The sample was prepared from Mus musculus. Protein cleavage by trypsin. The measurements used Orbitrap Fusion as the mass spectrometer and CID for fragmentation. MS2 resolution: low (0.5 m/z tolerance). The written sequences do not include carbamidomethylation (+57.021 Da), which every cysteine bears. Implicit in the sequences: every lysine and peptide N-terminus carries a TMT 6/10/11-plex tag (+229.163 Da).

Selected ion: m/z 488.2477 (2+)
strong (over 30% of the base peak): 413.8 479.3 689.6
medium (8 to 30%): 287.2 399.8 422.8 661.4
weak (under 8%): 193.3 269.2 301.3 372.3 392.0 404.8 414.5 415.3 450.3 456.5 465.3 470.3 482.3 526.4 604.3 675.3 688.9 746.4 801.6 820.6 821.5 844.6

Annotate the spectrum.
287.2 y2; 450.3 y3; 604.3 y5; 301.3 b1; 372.3 b2; 526.4 b4; 689.6 b5; 413.8 b6++; 269.2 y2-H2O; 404.8 b6-H2O++; 661.4 a5; 479.3 precursor-H2O++

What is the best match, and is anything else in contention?
AAPGYHM
Reliability: confident, 98%